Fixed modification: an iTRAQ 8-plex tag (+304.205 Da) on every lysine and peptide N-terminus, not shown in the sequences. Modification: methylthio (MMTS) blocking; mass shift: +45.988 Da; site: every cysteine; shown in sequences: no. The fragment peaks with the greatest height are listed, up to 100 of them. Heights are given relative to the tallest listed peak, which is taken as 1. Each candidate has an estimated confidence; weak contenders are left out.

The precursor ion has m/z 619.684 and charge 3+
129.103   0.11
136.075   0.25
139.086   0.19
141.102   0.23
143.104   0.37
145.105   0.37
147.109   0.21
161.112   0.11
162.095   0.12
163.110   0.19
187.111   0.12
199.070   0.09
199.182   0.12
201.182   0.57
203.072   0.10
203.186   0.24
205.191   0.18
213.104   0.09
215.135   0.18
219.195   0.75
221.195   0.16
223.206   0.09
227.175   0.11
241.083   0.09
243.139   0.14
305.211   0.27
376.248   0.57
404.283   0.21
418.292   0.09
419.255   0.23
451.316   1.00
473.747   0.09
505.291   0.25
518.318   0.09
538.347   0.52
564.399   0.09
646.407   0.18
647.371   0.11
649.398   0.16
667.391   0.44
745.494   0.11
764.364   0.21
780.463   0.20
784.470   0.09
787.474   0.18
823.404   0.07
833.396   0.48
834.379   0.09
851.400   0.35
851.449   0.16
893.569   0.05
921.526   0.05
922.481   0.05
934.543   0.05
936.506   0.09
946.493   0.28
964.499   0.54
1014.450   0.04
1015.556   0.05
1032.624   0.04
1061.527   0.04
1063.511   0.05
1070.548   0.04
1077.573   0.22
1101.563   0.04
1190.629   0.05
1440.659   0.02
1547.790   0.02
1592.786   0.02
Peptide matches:
  AESDGSLLLESK (prob. 0.99)
Chemical formula: C66[13C]14H137N19[15N]2O28
Matched intensity: 33%
Cleavages seen: 8 of 11
Peak annotations:
  305.211 intact tag
  376.248 b_1+
  451.316 y_1+
  505.291 b_2+
  538.347 y_2+
  667.391 y_3+
  764.364 b_5+
  823.404 a_6+
  833.396 b_6-H2O+
  851.400 b_6+
  1077.573 b_8+

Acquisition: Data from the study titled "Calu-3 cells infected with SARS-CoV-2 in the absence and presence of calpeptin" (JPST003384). Sample: Homo sapiens. The sample: strain: Calu-3; material: cells. Protein cleavage by trypsin. The peptides were measured on TripleTOF 5600.